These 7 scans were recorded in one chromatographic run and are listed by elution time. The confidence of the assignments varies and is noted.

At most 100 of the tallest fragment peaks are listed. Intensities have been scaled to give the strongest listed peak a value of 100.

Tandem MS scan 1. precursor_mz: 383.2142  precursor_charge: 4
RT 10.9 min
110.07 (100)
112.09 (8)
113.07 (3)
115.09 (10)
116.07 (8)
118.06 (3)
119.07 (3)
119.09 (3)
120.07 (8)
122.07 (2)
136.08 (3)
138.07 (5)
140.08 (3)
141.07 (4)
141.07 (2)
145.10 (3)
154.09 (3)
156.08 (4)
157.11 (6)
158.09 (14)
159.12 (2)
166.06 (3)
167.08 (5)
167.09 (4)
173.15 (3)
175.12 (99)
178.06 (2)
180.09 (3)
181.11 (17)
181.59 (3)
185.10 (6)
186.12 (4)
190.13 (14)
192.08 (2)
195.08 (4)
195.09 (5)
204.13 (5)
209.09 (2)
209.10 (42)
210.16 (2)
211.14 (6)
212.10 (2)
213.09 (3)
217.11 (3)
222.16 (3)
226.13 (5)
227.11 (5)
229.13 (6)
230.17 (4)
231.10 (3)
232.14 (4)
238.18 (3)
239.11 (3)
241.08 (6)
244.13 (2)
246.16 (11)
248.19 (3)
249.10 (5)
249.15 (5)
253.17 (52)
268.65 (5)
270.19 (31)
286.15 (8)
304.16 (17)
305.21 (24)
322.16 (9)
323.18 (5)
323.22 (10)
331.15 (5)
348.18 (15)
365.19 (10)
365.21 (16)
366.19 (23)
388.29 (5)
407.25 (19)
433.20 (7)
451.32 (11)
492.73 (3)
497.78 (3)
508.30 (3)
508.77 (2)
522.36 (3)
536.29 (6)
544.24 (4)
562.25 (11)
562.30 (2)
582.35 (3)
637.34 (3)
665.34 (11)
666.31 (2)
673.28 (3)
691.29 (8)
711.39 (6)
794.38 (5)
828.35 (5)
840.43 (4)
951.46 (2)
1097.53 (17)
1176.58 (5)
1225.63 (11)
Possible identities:
- LRHEEEERK[+304.2071] (prob. 0.99)
PTMs: a TMTpro tag on K9; Monoisotopic mass: 1528.8282 Da; Matched intensity: 33%; Cleavages seen: 6 of 8; Species: Mus musculus; Stretches of unproven order: L1-R2, E7-R8
Explained peaks: 110.07 imm H | 253.17 b2-NH3 | 270.19 b2 | 305.21 tag ion | 407.25 b3 | 451.32 y1 | 665.34 b5 | 112.09 imm R-NH3 | 536.29 b4 | 794.38 b6 | 204.13 b3 2+ | 268.65 b4 2+ | 544.24 EEER internal | 508.30 a4 | 637.34 a5 | 497.78 y5 2+ | 562.30 y6 2+

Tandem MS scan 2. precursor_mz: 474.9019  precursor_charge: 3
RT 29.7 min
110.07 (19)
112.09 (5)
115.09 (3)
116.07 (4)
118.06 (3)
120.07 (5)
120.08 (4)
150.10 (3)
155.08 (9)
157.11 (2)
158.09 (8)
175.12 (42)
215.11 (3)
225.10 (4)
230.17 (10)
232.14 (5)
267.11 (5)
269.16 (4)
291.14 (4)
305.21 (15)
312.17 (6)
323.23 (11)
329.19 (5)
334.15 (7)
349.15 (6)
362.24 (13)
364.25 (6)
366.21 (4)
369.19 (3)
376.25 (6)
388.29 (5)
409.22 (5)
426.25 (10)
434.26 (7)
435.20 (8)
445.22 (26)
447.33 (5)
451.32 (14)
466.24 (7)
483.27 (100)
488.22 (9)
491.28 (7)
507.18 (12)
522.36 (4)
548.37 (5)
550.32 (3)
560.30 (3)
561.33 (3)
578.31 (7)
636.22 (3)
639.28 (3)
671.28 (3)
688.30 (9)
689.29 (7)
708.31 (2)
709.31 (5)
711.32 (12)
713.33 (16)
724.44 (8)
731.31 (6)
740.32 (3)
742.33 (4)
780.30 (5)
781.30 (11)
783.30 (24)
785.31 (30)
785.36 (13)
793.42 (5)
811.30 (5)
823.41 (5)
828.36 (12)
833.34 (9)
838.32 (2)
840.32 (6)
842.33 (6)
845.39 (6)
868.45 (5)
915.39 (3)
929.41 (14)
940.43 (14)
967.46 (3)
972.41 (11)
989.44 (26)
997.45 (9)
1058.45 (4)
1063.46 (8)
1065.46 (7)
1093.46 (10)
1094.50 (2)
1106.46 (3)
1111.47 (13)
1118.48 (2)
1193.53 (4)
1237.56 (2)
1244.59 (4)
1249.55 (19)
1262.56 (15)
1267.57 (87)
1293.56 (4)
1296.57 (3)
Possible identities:
- [+304.2071]-EGSPGADGPPGR and a sodium ion in place of a proton (+21.982 Da), position not fixed by the fragments (prob. 0.90)
Species: Mus musculus
Explained peaks: 483.27 y5 | 175.12 y1 | 989.44 y11 | 305.21 tag ion | 940.43 b7 | 828.36 y9-NH3 | 972.41 y11-NH3 | 426.25 y4 | 997.45 b8 | 158.09 y1-NH3 | 578.31 b3 | 466.24 y5-NH3 | 434.26 b1 | 491.28 b2 | 731.31 y8-NH3 | 845.39 y9 | 312.17 y3-NH3 | 112.09 imm R-NH3 | 409.22 y4-NH3 | 329.19 y3 | 232.14 y2 | 550.32 a3 | 560.30 b3-H2O | 915.39 y10-NH3 | 215.11 y2-NH3 | 157.11 y1-H2O | 1094.50 b9

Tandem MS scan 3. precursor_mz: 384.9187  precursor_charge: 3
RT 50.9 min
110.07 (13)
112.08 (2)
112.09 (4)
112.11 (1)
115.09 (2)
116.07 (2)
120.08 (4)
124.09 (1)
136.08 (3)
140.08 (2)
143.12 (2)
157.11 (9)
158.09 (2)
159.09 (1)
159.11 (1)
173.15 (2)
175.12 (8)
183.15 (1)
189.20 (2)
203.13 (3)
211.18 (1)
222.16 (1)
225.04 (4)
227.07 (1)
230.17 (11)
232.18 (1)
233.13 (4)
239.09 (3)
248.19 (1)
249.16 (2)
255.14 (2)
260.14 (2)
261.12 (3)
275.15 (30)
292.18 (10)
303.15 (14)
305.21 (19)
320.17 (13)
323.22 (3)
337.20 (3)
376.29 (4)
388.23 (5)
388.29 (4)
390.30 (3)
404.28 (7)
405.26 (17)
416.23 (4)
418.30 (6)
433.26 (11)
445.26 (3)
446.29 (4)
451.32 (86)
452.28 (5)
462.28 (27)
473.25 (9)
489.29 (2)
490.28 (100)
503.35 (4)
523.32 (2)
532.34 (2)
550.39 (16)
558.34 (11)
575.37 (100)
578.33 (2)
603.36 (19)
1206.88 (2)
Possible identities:
- RYIGIVK[+304.2071] (prob. 0.99)
PTMs: a TMTpro tag on K7; Monoisotopic mass: 1151.7351 Da; Matched intensity: 70%; Cleavages seen: 5 of 6; Species: Mus musculus; Stretches of unproven order: R1-Y2
Explained peaks: 490.28 b4 | 575.37 a5 | 451.32 y1 | 462.28 a4 | 305.21 tag ion | 603.36 b5 | 405.26 a3 | 550.39 y2 | 303.15 b2-NH3 | 320.17 b2 | 433.26 b3 | 292.18 a2 | 473.25 b4-NH3 | 112.09 imm R-NH3 | 416.23 b3-NH3 | 136.08 imm Y

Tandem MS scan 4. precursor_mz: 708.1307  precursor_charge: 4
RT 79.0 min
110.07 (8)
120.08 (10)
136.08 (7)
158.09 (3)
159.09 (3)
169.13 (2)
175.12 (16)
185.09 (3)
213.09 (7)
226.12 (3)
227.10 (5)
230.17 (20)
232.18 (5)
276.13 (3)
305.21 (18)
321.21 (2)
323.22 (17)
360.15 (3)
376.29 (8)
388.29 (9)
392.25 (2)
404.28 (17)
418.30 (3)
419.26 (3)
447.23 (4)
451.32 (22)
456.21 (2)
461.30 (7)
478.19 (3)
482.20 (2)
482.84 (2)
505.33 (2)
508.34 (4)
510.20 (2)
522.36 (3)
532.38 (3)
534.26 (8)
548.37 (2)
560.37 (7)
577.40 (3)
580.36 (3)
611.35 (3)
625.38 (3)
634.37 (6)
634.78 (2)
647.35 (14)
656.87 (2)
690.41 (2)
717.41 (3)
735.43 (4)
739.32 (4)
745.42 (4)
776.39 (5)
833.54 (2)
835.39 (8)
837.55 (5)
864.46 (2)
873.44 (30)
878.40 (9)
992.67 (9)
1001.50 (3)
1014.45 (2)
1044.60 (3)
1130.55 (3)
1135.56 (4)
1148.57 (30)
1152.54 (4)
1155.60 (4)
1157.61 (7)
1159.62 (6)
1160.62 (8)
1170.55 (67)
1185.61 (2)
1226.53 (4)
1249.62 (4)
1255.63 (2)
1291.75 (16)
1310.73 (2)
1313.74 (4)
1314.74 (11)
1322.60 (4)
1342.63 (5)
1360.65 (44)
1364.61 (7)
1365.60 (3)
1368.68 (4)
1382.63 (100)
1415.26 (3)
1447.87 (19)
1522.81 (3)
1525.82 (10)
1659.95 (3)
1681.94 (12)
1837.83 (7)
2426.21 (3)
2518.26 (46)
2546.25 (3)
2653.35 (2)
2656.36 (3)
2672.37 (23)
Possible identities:
- [+304.2071]-VGVK[+304.2071]PVGSDPDFQPELSGAGSR with a sodium ion in place of a proton (+21.982 Da); the site is not settled (prob. 0.90)
Species: Mus musculus
Explained peaks: 1382.63 y13 | 873.44 y9 | 1148.57 y11 | 1447.87 b9 | 305.21 tag ion | 404.28 b1 | 175.12 y1 | 647.35 y7 | 1681.94 b11 | 120.08 imm F | 992.67 b4 | 534.26 y6 | 376.29 a1 | 461.30 b2 | 1364.61 y13-H2O | 1837.83 y18 | 560.37 b3 | 776.39 y8 | 447.23 y5 | 158.09 y1-NH3 | 1365.60 y13-NH3 | 2426.21 y21 | 1001.50 y10 | 1415.26 p 2+ | 532.38 a3 | 1130.55 y11-H2O | 634.78 y12-NH3 2+ | 510.20 PD[+21.9819]FQ internal | 456.21 PVGSD internal

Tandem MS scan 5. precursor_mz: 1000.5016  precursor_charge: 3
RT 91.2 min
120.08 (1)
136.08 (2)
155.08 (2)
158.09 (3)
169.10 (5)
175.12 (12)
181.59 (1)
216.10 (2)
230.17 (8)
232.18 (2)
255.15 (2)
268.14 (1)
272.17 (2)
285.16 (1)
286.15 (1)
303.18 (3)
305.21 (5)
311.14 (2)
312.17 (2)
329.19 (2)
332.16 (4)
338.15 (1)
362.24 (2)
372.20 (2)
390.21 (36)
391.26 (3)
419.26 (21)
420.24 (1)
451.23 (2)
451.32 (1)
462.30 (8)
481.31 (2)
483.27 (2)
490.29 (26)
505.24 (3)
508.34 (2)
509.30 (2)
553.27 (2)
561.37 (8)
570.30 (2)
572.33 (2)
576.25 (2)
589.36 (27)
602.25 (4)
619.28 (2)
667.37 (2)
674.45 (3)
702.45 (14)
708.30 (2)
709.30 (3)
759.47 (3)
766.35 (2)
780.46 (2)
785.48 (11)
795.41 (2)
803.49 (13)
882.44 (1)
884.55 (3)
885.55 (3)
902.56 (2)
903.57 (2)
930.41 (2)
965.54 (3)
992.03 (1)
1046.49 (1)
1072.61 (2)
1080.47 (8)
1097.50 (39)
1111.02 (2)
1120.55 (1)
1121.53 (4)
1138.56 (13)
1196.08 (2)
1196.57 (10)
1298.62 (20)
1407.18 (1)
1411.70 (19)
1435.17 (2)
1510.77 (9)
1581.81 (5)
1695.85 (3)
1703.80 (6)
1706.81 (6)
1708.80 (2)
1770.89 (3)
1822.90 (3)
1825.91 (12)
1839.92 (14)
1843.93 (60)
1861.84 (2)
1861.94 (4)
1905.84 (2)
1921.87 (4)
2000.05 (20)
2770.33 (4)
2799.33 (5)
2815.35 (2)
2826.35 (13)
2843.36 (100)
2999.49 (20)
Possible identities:
- [+304.2071]-GFTGLQGLPGPPGPSGDQGASGPAGPSGPR and a sodium ion in place of a proton (+21.982 Da), position not fixed by the fragments (prob. 0.40)
- other (prob. 0.60)
Explained peaks: 1843.93 b17-H2O | 2999.49 p | 1138.56 y13 | 175.12 y1 | 305.21 tag ion | 1121.53 y13-NH3 | 1921.87 y22 | 1861.94 b17 | 965.54 b7 | 158.09 y1-NH3 | 362.24 b1 | 667.37 b4 | 780.46 b5 | 570.30 y6 | 553.27 y6-NH3 | 272.17 y2 | 312.17 y3-NH3 | 255.15 y2-NH3 | 795.41 y9 | 481.31 a2 | 509.30 b2 | 329.19 y3 | 1120.55 y13-H2O | 882.44 y10 | 120.08 imm F | 1046.49 y24 2+

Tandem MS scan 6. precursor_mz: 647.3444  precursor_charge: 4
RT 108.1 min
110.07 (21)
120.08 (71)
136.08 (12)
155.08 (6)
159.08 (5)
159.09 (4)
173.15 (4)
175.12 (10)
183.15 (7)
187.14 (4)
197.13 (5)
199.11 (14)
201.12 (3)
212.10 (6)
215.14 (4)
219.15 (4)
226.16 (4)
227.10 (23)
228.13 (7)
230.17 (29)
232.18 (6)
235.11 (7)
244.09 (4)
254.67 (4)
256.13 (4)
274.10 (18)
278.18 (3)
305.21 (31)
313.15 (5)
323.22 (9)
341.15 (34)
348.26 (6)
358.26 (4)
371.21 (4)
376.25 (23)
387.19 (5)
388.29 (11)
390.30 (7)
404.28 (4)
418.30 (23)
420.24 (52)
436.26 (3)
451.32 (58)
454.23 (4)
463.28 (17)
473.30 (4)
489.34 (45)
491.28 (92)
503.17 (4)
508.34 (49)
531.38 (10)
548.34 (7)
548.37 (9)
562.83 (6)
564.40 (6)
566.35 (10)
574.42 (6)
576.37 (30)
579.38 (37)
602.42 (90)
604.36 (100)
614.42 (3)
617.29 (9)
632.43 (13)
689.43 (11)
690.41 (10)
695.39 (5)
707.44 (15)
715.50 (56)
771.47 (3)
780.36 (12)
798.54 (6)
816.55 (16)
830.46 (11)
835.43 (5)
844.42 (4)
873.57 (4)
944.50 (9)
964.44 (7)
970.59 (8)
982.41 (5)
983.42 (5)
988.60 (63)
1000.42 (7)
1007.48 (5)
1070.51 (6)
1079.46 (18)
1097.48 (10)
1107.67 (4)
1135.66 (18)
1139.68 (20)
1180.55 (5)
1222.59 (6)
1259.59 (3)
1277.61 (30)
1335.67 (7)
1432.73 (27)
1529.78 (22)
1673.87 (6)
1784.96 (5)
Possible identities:
- [+304.2071]-DAIPENLPPLTADFAEDK[+304.2071] + a sodium ion in place of a proton (+21.982 Da) (site open) (prob. 0.90)
Species: Bos taurus
Explained peaks: 604.36 b3 | 491.28 b2 | 120.08 imm F | 451.32 y1 | 420.24 b1 | 341.15 PEN internal | 305.21 tag ion | 576.37 a3 | 1432.73 y10 | 1529.78 y11 | 463.28 a2 | 830.46 b5 | 566.35 y2 | 944.50 b6 | 617.29 PPLTAD[+21.9819] internal | 1335.67 y9 | 548.34 y2-H2O | 1673.87 b13 | 1222.59 y8 | 695.39 y3 | 226.16 y1 2+ | 454.23 IPEN internal

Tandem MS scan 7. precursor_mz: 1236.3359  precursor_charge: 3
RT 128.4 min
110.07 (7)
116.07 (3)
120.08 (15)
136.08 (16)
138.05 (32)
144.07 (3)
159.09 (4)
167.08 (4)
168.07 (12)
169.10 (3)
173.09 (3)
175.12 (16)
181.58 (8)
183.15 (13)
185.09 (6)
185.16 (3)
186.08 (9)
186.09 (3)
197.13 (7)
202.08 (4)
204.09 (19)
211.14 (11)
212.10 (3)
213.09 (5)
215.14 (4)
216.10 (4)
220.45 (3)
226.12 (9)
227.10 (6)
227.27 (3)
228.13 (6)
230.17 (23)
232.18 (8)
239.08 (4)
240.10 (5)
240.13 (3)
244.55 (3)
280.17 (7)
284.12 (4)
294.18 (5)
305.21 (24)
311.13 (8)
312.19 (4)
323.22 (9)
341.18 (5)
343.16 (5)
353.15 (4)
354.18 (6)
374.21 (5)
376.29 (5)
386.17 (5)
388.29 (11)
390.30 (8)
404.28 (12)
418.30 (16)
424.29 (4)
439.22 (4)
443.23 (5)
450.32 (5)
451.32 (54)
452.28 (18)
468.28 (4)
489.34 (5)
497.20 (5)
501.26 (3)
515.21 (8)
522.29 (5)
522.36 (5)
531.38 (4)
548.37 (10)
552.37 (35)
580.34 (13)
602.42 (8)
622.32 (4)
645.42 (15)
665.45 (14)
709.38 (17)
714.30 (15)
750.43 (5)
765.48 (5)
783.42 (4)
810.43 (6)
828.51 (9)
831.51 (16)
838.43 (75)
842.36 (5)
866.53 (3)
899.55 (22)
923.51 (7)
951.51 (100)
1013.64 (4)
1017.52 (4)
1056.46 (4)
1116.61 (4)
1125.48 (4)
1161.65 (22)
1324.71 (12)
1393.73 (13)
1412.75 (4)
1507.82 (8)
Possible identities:
- [+304.2071]-FQEELPLYSIPSSNEAQQVDLLAYITK[+304.2071] picked at isotope +2 (prob. 0.85)
- other (prob. 0.15)
PTMs: a TMTpro tag on the N-terminus and a TMTpro tag on K27; Monoisotopic mass: 3703.9846 Da; Matched intensity: 54%; Cleavages seen: 12 of 26; Species: Mus musculus; Stretches of unproven order: P6-L7, S9-L22
Explained peaks: 951.51 b5 | 838.43 b4 | 451.32 y1 | 552.37 y2 | 305.21 tag ion | 1161.65 b7 | 899.55 y5 | 452.28 b1 | 709.38 b3 | 136.08 imm Y | 120.08 imm F | 665.45 y3 | 183.15 LP-CO internal | 580.34 b2 | 1393.73 b9-H2O | 1324.71 b8 | 211.14 LP internal | 828.51 y4 | 515.21 PSSNE internal | 923.51 a5 | 197.13 IT-H2O internal | 810.43 a4 | 228.13 QV internal | 185.09 PS internal | 386.17 PSSN internal | 374.21 PLY internal | 343.16 QVD internal | 424.29 a1 | 167.08 PS-H2O internal | 215.14 IT internal | 202.08 SN internal

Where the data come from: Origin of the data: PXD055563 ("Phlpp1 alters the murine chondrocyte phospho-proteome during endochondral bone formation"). The material is from Mus musculus. Recorded for this sample: material: chondrocytes; extract: total protein (unenriched); fraction: 08. The sample was digested using trypsin. Note that the instrument was Orbitrap Fusion Lumos.